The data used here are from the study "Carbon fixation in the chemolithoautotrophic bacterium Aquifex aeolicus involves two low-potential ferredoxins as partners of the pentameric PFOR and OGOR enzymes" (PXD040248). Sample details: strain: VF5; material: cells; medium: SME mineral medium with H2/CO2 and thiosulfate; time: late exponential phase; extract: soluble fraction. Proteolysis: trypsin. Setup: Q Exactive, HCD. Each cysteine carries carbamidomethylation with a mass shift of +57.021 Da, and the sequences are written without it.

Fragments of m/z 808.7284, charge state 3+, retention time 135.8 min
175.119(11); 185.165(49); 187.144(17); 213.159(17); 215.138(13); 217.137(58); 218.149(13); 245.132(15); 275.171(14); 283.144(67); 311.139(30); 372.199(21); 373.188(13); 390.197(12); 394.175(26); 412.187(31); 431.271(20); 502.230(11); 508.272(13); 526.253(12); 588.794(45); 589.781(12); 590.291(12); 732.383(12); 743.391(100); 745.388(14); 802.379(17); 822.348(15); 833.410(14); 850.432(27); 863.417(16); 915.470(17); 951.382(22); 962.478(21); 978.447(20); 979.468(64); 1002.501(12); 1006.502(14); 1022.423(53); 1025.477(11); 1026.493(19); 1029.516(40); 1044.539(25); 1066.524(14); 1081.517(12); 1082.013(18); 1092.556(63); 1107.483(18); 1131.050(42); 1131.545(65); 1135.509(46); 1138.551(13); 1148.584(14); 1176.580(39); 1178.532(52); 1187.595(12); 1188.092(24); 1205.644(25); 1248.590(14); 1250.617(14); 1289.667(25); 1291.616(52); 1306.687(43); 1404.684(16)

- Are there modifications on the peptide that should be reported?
  No, none to report.

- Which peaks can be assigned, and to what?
  - 1022.423: y_9
- 1135.509: y_10
- 588.794: b_10(2+)
- 1029.516: b_9
- 1176.580: b_10
- 850.432: b_15-H2O(2+)
- 1289.667: b_11
- 951.382: y_8
- 802.379: b_7
- 915.470: b_8
- 822.348: y_7
- 1148.584: a_10
- 1248.590: y_11
- 275.171: y_3
- 373.188: b_6(2+)
- 218.149: y_2
- 390.197: y_4
- 502.230: internal-MLQE

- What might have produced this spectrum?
  - RMLQESGLNFIIAEDMWDGAK	very high
Probable co-eluting peptide: FYTLLEDNLDFVK (2+, m/z 808.91): b_2 311.139, b_3 412.187, y_4 508.272, y_8 979.468, y_9 1092.556, y_10 1205.644, y_11 1306.687